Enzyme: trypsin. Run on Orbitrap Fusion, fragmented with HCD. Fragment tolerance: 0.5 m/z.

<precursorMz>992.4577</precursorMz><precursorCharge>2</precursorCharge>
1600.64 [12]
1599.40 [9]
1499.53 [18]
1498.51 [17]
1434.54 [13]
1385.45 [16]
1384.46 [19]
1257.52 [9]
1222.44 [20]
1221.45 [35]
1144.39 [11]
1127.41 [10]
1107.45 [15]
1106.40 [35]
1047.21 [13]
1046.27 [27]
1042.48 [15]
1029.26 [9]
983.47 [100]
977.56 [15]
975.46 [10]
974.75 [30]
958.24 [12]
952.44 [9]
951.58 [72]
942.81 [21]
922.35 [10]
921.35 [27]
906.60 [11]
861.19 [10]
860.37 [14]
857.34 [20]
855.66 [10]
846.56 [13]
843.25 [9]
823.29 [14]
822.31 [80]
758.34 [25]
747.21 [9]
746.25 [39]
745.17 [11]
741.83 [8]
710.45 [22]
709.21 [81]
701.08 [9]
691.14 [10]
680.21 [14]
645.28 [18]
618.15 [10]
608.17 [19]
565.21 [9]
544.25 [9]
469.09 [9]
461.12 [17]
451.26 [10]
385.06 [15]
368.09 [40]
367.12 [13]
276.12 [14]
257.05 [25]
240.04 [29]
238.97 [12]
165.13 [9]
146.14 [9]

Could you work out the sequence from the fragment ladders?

The uncharged mass of the precursor at m/z 992.4577 (2+) is 1982.901 Da.

y series from the C-terminal end, starting value H2O + H+ (19.018):
y? 461.12: +442.10 = a stretch that the mass alone does not identify
y? 608.17: +147.05 = maybe F, or M(+15.99)
y? 709.21: +101.04 = T
y? 822.31: +113.10 = L/I
y? 921.35: +99.04 = V
y? 1106.40: +185.05 = a gap, perhaps A + N, or G + K/Q
y? 1221.45: +115.05 = D
y? 1384.46: +163.01 = Y
y? 1498.51: +114.05 = N
What remains between the final y ion and the whole peptide (MH+)? 485.40 = a stretch that the mass alone does not identify

In the b series, reading runs from the N-terminus and begins at a proton (1.007):
b2 257.05: +256.04 = maybe K/Q + K/Q
b3 385.06: +128.01 = K/Q

Between the cleavages of b 385.06 and y 1498.51, by the precursor mass: 101.35 = T

So far the sequence reads [256.04 Da](K/Q)TNYD[185.05 Da]VLT[147.05 Da][442.10 Da], with masses in place of the unread parts. Any L could be I.

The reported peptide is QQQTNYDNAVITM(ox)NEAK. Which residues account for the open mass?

QQ weighs 256.117, for the gap of 256.04.
NA weighs 185.080, for the gap of 185.05.
M(ox) weighs 147.035, for the gap of 147.05.
NEAK weighs 442.218, for the gap of 442.10.
The whole peptide comes to 1982.900 Da, against 1982.901 measured.

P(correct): 99%
Ion assignments: 238.97: b2-H2O, 240.04: b2-NH3, 257.05: b2, 367.12: b3-H2O, 368.09: b3-NH3, 385.06: b3, 461.12: y4, 469.09: b4-NH3, 608.17: y5, 691.14: y6-H2O, 709.21: y6, 745.17: b6-H2O, 746.25: b6-NH3, 747.21: b6-NH3+i, 822.31: y7, 823.29: y7+i, 860.37: b7-H2O, 921.35: y8, 922.35: y8+i, 983.47: precursor-H2O^2, 1046.27: b9-NH3, 1047.21: b9-NH3+i, 1106.40: y10, 1107.45: y10+i, 1144.39: b10-H2O, 1221.45: y11, 1222.44: y11+i, 1257.52: b11-H2O, 1384.46: y12, 1385.45: y12+i, 1498.51: y13, 1499.53: y13+i